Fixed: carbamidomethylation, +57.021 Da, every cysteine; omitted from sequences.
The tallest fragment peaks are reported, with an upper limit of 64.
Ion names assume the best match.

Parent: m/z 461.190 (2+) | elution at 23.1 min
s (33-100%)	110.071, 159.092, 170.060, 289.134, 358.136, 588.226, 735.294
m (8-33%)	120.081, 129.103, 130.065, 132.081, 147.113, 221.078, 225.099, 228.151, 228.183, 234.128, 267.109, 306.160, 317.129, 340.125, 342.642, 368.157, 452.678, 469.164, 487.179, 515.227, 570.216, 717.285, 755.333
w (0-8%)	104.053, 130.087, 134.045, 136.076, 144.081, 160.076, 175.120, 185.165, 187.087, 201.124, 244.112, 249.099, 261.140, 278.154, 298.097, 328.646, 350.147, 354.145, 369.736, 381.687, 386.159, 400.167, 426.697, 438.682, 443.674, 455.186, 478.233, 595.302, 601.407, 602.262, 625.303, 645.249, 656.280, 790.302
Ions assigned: imm W at 159.092, imm H at 110.071, y3 at 358.136, y6 at 735.294, y5 at 588.226, y3-H2O at 340.125, a2 at 306.160, int TEH at 368.157, y2 at 221.078, imm F at 120.081, p-NH3(2+) at 452.678, y6-H2O at 717.285, int EH at 267.109, y4-H2O at 469.164, y5-H2O at 570.216, int FTEH at 515.227, y4 at 487.179, int HS at 225.099, int TEHS at 455.186, int EH-H2O at 249.099, int TEH-H2O at 350.147, y1 at 134.045
Ranked matches:
* WFTEHSD: 0.99
Formula: C42H52N10O14 | Cleavages seen: 6 of 6 | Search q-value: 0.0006 | Species: Equus caballus | Residues the ladder does not order: none

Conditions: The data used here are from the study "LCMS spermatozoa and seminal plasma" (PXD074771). The sample was taken from Equus caballus. The sample: material: seminal plasma. Proteolysis: trypsin. The peptide ions were fragmented by HCD; the mass spectrometer was Q Exactive HF.